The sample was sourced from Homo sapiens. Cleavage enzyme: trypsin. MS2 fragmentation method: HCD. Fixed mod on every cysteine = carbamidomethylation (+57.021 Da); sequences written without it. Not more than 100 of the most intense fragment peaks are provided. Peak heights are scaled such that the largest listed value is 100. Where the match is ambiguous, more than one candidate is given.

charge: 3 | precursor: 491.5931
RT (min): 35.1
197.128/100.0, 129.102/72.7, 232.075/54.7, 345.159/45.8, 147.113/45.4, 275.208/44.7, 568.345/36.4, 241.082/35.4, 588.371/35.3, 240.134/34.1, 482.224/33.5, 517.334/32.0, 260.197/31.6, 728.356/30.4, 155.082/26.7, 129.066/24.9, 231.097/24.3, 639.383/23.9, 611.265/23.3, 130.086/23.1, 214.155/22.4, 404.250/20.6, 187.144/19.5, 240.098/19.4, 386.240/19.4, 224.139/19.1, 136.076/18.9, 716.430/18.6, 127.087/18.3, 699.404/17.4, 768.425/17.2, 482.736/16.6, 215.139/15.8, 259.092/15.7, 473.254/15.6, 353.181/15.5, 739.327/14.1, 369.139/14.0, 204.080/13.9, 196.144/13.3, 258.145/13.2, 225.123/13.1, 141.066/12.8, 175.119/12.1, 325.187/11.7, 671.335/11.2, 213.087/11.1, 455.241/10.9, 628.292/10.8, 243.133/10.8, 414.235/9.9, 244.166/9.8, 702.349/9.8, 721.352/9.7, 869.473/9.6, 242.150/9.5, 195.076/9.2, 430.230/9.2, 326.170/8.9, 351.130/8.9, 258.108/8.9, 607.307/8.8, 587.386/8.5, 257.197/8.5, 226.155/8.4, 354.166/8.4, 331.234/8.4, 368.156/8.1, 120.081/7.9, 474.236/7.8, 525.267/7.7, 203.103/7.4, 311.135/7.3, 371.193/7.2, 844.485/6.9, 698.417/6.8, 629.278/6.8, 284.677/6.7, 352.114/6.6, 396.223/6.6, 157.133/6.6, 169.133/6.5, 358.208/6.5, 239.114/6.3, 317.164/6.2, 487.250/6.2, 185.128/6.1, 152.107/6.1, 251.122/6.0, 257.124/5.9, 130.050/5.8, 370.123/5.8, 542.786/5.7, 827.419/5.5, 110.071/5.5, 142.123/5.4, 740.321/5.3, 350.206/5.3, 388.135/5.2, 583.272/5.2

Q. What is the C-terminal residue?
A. It is lysine (K).

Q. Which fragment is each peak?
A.
147.113: y1 +K
275.208: y2 +K
404.250: y3 +Q(deam)
517.334: y4 +L
588.371: y5 +A
716.430: y6 +Q
844.485: y7 +Q
242.150: b2 +QL
371.193: b3 +E
629.278: b5 +EE
129.102: y1-H2O
130.086: y1-NH3
257.197: y2-H2O
386.240: y3-H2O
699.404: y6-NH3
350.206: y6-NH3^2
414.235: y7-NH3^2
542.786: y9-H2O^2
607.307: y10-H2O^2
224.139: b2-H2O
225.123: b2-NH3
353.181: b3-H2O
354.166: b3-NH3
482.224: b4-H2O
611.265: b5-H2O
739.327: b6-H2O
214.155: a2
370.123: int(EEE-H2O)
388.135: int(EEE)

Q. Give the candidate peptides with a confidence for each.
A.
#1 QLEEEQQALQ(deam)KK [confident, 99%]